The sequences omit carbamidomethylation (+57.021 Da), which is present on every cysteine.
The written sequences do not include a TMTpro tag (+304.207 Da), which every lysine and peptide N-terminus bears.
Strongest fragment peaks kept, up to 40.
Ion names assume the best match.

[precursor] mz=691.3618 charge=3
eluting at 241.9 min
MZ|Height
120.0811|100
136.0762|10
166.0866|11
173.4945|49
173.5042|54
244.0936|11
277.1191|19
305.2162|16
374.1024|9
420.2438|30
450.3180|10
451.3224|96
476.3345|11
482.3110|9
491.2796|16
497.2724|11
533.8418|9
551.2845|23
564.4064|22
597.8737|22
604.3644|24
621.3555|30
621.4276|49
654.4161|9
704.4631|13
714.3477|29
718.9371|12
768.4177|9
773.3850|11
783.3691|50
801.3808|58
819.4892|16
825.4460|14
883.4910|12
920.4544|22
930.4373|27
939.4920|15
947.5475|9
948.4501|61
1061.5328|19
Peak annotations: y1+ 451.3224, y2+ 564.4064, y3+ 621.4276, y5+ 883.4910, b1+ 420.2438, b2+ 551.2845, b3+ 714.3477, b4+ 801.3808, b5+ 948.4501, b6+ 1061.5328, y4-CH4SO+ 704.4631, y5-CH4SO+ 819.4892, y6-CH4SO+ 947.5475, y6-H2O++ 497.2724, b4-H2O+ 783.3691, b5-H2O+ 930.4373, a4+ 773.3850, a5+ 920.4544, internal QD 244.0936, immonium F 120.0811, immonium Y 136.0762, whole tag 305.2162
Match: DMYSFLQDM(+15.99)GLK 0.99
Modifications: oxidation on M9; Calculated mass: 2071.0615 Da; Precursor mass error: +1.0 ppm; Protein's organism: Bos taurus; Precursor neutral mass: 2071.064 Da; Order not shown by the fragments: D8-M9

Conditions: The sample was prepared from Mus musculus. The protease used was trypsin. The instrument was Orbitrap Fusion, and the fragmentation method was HCD.